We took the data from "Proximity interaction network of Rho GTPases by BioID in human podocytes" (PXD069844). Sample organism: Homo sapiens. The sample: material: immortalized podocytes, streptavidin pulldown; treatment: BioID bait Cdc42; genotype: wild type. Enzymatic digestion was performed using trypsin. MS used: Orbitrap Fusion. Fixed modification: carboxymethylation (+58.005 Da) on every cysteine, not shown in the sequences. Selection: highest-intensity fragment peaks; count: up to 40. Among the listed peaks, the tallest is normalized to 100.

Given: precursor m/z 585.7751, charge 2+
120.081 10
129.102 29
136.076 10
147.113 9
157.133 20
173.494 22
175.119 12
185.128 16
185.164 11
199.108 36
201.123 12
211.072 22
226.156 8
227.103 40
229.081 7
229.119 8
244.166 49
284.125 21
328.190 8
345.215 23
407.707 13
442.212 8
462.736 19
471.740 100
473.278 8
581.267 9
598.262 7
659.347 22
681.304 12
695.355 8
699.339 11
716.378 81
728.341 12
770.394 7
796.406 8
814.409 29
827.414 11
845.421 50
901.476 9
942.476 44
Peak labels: 147.113 is y1, 244.166 is y2, 345.215 is y3, 473.278 is y4, 659.347 is y5, 716.378 is y6, 845.421 is y7, 942.476 is y8, 471.740 is y8^2, 229.081 is b2, 129.102 is y1-H2O, 226.156 is y2-H2O, 328.190 is y3-NH3, 699.339 is y6-NH3, 827.414 is y7-H2O, 462.736 is y8-H2O^2, 211.072 is b2-H2O, 199.108 is internal TP, 227.103 is internal PE, 284.125 is internal PEG, 598.262 is internal PEGWQ
Suggested sequence: [+27.9949]-EAPEGWQTPK (prob. 0.80)
Measured neutral mass: 1169.536 Da